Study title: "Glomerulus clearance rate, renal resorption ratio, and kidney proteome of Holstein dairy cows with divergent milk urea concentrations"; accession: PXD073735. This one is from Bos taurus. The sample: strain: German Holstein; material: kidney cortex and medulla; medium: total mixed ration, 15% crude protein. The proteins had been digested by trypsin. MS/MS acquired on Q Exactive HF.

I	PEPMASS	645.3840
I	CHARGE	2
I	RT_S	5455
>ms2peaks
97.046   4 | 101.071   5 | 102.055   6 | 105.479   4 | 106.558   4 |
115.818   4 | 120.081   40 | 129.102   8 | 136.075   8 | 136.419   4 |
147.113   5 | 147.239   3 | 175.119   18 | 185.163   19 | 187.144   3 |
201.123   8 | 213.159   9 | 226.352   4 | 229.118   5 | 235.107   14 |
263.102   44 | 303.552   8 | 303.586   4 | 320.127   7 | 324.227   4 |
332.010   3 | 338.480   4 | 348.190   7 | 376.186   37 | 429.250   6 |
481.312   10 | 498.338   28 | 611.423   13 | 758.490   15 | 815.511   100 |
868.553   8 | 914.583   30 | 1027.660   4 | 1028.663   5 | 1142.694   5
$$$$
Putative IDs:
#1 FDLVGFIPLLR (confidence 99%)
Chemical formula: C64H100N14O14
Theoretical neutral mass: 1288.7543 Da
Precursor mass error: -0.7 ppm
Explained intensity: 81%
Bond coverage: 8 of 10
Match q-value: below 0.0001
Observed mass: 1288.753 Da
Order taken from the database: P8-L10
Ions assigned: 120.081 imm(F) | 175.119 y1 | 185.163 LV-CO internal | 201.123 DL-CO internal | 213.159 LV internal | 229.118 DL internal | 235.107 a2 | 263.102 b2 | 324.227 IPL internal | 348.190 a3 | 376.186 b3 | 481.312 y4-NH3 | 498.338 y4 | 611.423 y5 | 758.490 y6 | 815.511 y7 | 914.583 y8 | 1027.660 y9 | 1028.663 y9+i | 1142.694 y10